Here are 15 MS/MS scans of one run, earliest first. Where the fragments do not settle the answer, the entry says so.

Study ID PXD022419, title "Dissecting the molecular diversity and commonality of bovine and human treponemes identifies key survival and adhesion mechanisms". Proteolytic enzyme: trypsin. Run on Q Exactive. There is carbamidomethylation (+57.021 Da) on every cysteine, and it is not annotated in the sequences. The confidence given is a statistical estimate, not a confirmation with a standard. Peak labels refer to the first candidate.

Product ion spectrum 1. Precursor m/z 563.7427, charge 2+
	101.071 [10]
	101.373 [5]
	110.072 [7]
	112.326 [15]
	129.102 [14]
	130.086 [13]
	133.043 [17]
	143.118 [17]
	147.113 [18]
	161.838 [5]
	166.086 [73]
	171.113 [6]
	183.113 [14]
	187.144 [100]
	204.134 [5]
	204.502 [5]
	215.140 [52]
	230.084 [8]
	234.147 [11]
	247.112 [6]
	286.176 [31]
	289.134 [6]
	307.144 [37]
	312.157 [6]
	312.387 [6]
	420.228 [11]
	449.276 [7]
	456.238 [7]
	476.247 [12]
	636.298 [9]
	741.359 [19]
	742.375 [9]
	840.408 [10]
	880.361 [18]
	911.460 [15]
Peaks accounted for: 147.113: y1 +K, 234.147: y2 +S, 880.361: y7, 247.112: b2 +VM[Oxidation], 129.102: y1-H2O, 130.086: y1-NH3, 183.113: b2-CH4SO, 312.157: b3-CH4SO, 133.043: Imm-C(cam)
Peptide matches:
  VM[Oxidation]EECLDSK, probability 0.65

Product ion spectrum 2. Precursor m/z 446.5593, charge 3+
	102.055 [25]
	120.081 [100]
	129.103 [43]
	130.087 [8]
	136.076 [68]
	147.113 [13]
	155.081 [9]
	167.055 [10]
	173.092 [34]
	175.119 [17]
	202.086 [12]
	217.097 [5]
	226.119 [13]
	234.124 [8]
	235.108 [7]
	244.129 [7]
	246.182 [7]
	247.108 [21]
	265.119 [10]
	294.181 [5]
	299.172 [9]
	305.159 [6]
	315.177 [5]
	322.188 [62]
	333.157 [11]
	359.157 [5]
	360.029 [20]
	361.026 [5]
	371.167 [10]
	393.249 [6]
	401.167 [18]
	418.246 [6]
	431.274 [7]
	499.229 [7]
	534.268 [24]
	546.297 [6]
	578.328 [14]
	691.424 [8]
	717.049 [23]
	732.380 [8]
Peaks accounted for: 175.119: y1 +R, 431.274: y4 +AGK, 546.297: y5 +D, 732.380: y6 +W, 136.076: Imm-Y
Peptide matches:
  NYLSQWDAGKR, probability 0.80

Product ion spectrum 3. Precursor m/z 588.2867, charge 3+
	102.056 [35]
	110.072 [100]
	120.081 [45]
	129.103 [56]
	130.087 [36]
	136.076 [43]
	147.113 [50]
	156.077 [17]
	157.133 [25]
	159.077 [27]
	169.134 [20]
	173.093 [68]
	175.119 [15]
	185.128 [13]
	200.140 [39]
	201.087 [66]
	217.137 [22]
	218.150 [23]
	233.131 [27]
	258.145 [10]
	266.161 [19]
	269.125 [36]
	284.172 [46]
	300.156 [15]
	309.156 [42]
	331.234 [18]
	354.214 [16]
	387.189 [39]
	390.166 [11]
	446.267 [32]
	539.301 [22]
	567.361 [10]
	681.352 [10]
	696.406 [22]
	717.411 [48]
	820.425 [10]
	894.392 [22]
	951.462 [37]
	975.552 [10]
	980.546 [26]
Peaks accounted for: no ion series assigned
Peptide matches: not identified

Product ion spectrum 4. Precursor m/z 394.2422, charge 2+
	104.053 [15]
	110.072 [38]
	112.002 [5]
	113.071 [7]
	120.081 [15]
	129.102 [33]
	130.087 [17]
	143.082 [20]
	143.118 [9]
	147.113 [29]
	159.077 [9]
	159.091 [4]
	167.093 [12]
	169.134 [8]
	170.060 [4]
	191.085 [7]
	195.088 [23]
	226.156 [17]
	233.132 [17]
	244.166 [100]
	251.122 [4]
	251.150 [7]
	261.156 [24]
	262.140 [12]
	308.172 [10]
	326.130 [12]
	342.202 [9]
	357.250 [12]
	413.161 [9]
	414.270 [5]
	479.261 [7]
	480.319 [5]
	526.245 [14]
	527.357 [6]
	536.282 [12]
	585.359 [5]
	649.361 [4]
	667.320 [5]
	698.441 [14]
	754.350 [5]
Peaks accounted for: no ion series assigned
Peptide matches: none found

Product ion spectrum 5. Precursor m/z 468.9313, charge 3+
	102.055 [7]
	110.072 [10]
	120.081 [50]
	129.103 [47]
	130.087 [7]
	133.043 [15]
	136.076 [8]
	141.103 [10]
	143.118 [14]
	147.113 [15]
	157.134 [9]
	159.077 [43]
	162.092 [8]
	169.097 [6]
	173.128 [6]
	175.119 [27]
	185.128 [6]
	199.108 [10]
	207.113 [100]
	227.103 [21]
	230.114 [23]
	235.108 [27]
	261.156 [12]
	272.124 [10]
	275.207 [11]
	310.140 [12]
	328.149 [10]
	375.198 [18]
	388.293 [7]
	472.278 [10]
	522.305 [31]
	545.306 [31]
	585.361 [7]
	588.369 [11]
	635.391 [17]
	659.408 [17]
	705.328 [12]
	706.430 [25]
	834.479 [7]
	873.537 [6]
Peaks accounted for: no ion series assigned
Peptide matches: unidentified

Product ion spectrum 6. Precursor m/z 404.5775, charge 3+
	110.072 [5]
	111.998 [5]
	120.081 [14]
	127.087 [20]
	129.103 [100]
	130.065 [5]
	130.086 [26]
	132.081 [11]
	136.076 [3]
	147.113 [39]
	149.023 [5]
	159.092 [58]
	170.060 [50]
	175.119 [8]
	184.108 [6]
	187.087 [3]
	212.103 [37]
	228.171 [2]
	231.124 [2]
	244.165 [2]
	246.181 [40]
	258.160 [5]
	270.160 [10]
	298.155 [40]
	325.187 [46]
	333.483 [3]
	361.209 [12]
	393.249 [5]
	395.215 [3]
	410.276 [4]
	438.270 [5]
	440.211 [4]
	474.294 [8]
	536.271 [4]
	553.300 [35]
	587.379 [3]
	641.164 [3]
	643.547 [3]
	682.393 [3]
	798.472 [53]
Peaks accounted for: 147.113: y1 +K, 246.181: y2 +V, 361.209: y3 +D, 474.294: y4 +I, 587.379: y5 +L, 798.472: y7 +PN, 129.103: y1-H2O, 130.086: y1-NH3, 228.171: y2-H2O, 258.160: a2, 325.187: internal PNL, 438.270: internal PNLI, 553.300: internal PNLID, 159.092: Imm-W
Peptide matches:
  VWKPNLIDVK, probability 0.80
  VWKPNLVEVK, probability 0.20

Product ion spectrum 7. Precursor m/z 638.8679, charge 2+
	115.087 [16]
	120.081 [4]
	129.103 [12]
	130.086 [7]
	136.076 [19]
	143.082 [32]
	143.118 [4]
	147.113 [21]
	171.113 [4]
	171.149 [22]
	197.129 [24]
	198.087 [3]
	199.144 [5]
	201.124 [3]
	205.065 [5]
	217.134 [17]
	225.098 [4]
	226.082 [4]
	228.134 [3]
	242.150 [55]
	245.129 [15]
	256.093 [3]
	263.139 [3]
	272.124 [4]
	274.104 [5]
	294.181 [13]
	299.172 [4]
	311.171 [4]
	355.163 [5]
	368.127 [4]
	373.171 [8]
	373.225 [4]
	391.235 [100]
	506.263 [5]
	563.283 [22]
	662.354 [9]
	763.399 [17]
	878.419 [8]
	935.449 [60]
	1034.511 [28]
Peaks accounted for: 147.113: y1 +K, 129.103: y1-H2O, 130.086: y1-NH3, 225.098: b2-H2O, 226.082: b2-NH3, 136.076: Imm-Y
Peptide matches:
  QNIYLINATVK, probability 0.45
Apparently also in the isolation window: AAVVGDTVGDPFK, charge 2, m/z 638.33; its peaks: 143.082: b2, 242.150: b3, 294.181: y2, 391.235: y3, 506.263: y4, 563.283: y5, 662.354: y6, 763.399: y7, 935.449: y9, 1034.511: y10

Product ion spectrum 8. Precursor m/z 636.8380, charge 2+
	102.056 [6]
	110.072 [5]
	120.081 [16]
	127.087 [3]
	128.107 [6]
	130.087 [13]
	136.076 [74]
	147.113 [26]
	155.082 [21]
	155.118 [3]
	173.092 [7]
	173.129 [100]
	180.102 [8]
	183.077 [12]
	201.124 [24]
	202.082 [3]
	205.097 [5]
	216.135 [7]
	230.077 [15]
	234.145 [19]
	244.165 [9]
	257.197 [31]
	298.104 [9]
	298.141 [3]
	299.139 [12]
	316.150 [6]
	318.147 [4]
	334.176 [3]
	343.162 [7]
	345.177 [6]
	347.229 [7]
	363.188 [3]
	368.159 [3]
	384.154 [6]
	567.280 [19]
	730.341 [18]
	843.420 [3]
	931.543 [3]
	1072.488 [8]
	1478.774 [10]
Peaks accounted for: no ion series assigned
Peptide matches: unassigned
Some peaks fit a peptide that may have been co-isolated: SIDNLYGFESK, charge 2, m/z 636.81; its peaks: 147.113: y1, 201.124: b2, 234.145: y2, 316.150: b3, 363.188: y3, 567.280: y5, 730.341: y6, 843.420: y7, 1072.488: y9

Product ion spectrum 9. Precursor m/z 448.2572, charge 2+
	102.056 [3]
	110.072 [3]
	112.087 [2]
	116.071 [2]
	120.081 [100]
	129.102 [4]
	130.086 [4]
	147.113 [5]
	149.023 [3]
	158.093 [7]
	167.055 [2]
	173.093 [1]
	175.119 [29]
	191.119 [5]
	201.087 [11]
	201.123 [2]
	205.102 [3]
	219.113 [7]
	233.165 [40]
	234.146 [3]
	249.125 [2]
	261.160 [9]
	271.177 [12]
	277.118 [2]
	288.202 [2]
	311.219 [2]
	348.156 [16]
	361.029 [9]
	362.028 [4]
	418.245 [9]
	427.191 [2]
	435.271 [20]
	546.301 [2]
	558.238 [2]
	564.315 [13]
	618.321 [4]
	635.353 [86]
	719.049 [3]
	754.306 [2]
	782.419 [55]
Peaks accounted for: 175.119: y1 +R, 288.202: y2 +L, 435.271: y3 +F, 564.315: y4 +E, 635.353: y5 +A, 782.419: y6 +F, 261.160: b2 +IF, 158.093: y1-NH3, 271.177: y2-NH3, 418.245: y3-NH3, 546.301: y4-H2O, 618.321: y5-NH3, 233.165: a2, 173.093: internal AE-CO, 191.119: internal FA-CO, 201.087: internal AE, 219.113: internal FA, 249.125: internal EF-CO, 277.118: internal EF, 348.156: internal FAE, 102.056: Imm-E, 112.087: Imm-R-NH3, 120.081: Imm-F
Peptide matches:
  IFAEFLR, probability 0.99

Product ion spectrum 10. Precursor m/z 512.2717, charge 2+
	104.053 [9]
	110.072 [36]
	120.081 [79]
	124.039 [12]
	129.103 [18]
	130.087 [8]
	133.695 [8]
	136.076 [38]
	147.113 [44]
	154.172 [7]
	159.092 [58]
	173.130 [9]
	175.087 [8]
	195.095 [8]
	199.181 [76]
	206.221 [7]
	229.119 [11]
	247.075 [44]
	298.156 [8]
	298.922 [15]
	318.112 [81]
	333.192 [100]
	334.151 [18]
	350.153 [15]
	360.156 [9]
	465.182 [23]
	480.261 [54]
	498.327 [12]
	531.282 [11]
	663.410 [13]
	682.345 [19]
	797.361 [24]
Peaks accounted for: 147.113: y1 +K, 333.192: y2 +W, 480.261: y3 +F, 797.361: y6 +DMA, 129.103: y1-H2O, 130.087: y1-NH3, 199.181: a2, 229.119: internal LD, 247.075: internal DM, 318.112: internal DMA, 350.153: internal MAF, 360.156: internal LDM, 465.182: internal DMAF, 104.053: Imm-M, 120.081: Imm-F, 159.092: Imm-W
Peptide matches:
  ILDMAFWK, probability 0.90

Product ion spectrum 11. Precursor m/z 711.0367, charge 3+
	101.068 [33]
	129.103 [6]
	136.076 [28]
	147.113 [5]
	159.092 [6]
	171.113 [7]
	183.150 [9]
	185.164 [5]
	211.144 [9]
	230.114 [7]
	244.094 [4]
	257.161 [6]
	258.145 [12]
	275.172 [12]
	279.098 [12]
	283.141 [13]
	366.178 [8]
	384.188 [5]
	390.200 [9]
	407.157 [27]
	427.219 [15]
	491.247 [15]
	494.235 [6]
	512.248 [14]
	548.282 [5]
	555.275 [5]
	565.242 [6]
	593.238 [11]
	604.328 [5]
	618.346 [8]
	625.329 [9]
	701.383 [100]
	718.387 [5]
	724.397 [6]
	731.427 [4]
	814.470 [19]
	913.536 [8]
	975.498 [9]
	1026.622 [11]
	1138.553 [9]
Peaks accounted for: 147.113: y1 +K, 275.172: y2 +Q, 390.200: y3 +D, 491.247: y4 +T, 604.328: y5 +L, 701.383: y6 +P, 814.470: y7 +I, 913.536: y8 +V, 1026.622: y9 +I, 279.098: b2 +YD, 407.157: b3 +Q, 593.238: b4 +W, 129.103: y1-H2O, 257.161: y2-H2O, 258.145: y2-NH3, 975.498: y17-NH3²⁺, 565.242: a4, 183.150: internal IP-CO, 211.144: internal IP, 230.114: internal QT, 244.094: internal DQ, 283.141: internal PGQ, 384.188: internal PGQT, 427.219: internal PLTD, 512.248: internal PGQTQ, 555.275: internal PLTDQ, 625.329: internal PGQTQI, 136.076: Imm-Y, 159.092: Imm-W
Peptide matches:
  YDQWPGQTQIVIPLTDQK selected as M+1, probability 0.90

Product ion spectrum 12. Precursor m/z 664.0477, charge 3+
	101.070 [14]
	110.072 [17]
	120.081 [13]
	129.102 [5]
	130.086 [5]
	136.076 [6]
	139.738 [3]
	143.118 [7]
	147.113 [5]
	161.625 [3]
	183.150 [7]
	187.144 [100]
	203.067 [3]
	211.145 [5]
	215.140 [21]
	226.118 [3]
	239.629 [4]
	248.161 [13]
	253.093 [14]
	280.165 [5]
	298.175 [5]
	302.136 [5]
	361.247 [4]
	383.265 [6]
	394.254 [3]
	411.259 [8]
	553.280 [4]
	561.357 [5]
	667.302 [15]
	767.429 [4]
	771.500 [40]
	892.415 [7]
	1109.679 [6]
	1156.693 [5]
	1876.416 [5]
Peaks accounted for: 147.113: y1 +K, 248.161: y2 +T, 361.247: y3 +I, 561.357: y5 +SL, 771.500: y7 +PL, 1109.679: y10 +PQI, 215.140: b2 +TL, 129.102: y1-H2O, 130.086: y1-NH3, 187.144: a2, 183.150: internal IP-CO, 203.067: internal SD, 211.145: internal IP, 226.118: internal PQ, 253.093: internal HD, 280.165: internal PLS-H2O, 298.175: internal PLS, 302.136: internal SDV, 411.259: internal IPLS, 101.070: Imm-Q, 110.072: Imm-H
Peptide matches:
  TLSDVLHDPQIPLSLITK, probability 0.90

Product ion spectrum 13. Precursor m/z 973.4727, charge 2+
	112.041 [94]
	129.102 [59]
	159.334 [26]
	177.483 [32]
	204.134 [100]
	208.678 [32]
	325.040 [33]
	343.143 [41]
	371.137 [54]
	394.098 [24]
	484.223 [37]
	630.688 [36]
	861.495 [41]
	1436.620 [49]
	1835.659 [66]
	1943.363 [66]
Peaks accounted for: 204.134: y2 +GK, 129.102: y1-H2O
Peptide matches:
  KM[Oxidation]M[Oxidation]SRDIIIYNTEDGK, probability 0.40

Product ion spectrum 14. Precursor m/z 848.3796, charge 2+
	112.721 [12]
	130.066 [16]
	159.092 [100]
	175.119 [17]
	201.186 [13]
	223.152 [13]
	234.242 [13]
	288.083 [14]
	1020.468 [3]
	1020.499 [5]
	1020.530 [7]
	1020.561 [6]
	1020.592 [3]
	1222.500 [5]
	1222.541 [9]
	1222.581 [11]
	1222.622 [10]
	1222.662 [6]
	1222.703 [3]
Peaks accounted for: 175.119: y1 +R, 1020.530: y8, 1222.581: y10 +SD, 288.083: b3 +DDG, 159.092: Imm-W
Peptide matches:
  DDGWSDVIDFIEER, probability 0.80

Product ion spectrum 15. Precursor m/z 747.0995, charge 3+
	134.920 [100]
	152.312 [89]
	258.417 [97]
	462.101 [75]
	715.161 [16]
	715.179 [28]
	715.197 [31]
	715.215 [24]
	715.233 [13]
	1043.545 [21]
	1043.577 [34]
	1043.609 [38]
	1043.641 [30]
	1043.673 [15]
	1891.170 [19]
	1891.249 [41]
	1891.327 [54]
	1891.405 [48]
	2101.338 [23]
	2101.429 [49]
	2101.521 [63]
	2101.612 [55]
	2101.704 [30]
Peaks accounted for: no ion series assigned
Peptide matches: none found